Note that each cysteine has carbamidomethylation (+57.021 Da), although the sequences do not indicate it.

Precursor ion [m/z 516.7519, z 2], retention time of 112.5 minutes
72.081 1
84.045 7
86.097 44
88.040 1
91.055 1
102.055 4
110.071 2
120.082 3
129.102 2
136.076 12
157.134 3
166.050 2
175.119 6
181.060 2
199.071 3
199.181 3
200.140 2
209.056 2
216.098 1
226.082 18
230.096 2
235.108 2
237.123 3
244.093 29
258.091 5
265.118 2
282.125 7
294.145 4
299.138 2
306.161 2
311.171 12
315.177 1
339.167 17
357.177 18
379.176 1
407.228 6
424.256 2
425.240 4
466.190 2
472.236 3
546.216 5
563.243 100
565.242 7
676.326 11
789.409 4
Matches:
1. ENLIPCMR - almost certain, 99%
Calculated mass: 1031.4892 Da
Precursor error: +0.0 ppm
Explained intensity: 77%
Backbone bonds with an ion: 6 of 7
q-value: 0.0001
Observed mass: 1031.489 Da
What each peak is: 84.045 [imm E-H2O], 86.097 [imm L/I], 102.055 [a1], 175.119 [y1], 216.098 [a2], 226.082 [b2-H2O], 230.096 [internal PC-CO], 244.093 [b2], 258.091 [internal PC], 282.125 [y4 2+], 306.161 [y2], 339.167 [b3-H2O], 357.177 [b3], 466.190 [y3], 546.216 [y4-NH3], 563.243 [y4], 676.326 [y5], 789.409 [y6]

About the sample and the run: The sample: organism: Helicobacter pylori. Proteins were subjected to digestion with trypsin.